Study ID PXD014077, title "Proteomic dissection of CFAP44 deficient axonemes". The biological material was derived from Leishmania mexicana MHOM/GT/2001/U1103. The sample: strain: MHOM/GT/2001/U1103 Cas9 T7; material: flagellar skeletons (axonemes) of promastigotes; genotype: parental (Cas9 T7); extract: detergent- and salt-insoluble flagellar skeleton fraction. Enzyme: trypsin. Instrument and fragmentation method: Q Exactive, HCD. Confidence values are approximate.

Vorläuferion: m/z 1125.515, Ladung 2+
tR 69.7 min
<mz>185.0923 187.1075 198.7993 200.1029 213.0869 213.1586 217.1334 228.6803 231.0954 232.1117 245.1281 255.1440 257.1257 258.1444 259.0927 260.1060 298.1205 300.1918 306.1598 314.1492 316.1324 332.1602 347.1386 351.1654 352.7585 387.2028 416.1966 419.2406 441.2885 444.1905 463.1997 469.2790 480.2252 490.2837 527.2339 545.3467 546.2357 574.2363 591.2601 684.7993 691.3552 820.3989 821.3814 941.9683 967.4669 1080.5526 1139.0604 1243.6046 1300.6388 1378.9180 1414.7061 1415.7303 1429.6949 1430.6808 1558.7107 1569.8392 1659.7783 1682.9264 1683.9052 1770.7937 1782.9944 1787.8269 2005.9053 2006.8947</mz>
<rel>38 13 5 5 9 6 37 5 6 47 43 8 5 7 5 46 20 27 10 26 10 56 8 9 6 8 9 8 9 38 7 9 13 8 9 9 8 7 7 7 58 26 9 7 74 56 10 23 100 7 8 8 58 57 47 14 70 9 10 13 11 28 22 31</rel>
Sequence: FPSMQTEEGYLFESNAIMR [99%]
Modified residues: none
Elemental formula: C99H148N24O32S2
Calculated mass: 2249.0133 Da
Cleavages seen: 15 of 18
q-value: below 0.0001
Organism: Leishmania mexicana
Neutral mass: 2249.015 Da
Fragment annotation: 1300.6388 (y(11)+); 967.4669 (y(8)+); 1659.7783 (y(14)+); 691.3552 (y(6)+); 1429.6949 (y(12)+); 332.1602 (b(3)+); 1080.5526 (y(9)+); 1558.7107 (y(13)+); 232.1117 (internal MQ-CO); 260.1060 (internal MQ); 245.1281 (b(2)+); 444.1905 (internal PSMQ); 185.0923 (internal PS); 217.1334 (a(2)+); 2006.8947 (y(17)+ 13C); 1787.8269 (y(15)+); 314.1492 (b(3)-H2O+); 820.3989 (y(7)+); 1243.6046 (y(10)+); 2005.9053 (y(17)+); 298.1205 (internal PSM-H2O); 1770.7937 (y(15)-NH3+); 316.1324 (internal PSM); 306.1598 (y(2)+); 821.3814 (y(14)-H2O++); 213.0869 (internal TE-H2O); 347.1386 (internal SMQ); 419.2406 (y(3)+); 490.2837 (y(4)+); 591.2601 (b(5)+); 574.2363 (b(5)-NH3+); 463.1997 (b(4)+); 231.0954 (internal TE); 259.0927 (internal EE)